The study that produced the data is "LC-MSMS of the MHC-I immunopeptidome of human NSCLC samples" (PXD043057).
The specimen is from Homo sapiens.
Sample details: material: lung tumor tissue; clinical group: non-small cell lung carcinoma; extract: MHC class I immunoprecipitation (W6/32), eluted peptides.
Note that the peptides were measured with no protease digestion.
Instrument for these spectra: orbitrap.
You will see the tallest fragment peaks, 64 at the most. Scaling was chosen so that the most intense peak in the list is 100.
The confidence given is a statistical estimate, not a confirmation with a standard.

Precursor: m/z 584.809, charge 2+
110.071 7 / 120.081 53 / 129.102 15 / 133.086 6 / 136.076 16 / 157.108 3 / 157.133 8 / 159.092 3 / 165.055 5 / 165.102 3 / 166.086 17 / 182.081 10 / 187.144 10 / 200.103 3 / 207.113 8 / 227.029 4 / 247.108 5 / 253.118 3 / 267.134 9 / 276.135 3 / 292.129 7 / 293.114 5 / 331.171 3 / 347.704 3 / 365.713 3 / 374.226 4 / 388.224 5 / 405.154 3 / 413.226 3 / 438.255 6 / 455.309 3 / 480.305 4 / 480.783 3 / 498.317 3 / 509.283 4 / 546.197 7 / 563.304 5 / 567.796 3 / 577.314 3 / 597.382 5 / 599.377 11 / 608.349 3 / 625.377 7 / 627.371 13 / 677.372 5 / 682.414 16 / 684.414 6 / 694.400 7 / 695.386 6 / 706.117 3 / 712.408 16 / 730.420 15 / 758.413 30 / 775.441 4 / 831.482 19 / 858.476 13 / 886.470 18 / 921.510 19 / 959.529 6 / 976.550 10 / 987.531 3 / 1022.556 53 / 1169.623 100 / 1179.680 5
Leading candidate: QQRLVSFQY
ID confidence: high
Lower-ranked matches: n/a
Elemental formula: C53H81N15O15
Calculated monoisotopic mass: 1167.6037 Da
Explained intensity: 23%
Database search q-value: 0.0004
Protein: Cytochrome P450 4B1 (CYP4B1, P13584)
Residues: 223-231
Organism: Homo sapiens
Measured neutral mass: 1167.603 Da
Peak assignments: y1 (182.081), b3 (413.226), b5 (625.377), b6 (712.408), b8 (987.531), y2-18 (292.129), y2-17 (293.114), b4-17 (509.283), b5-17 (608.349), b6-18 (694.400), b6-17 (695.386), b6-18^2 (347.704), a5 (597.382), a6 (684.414), imm(F) (120.081), imm(Y) (136.076)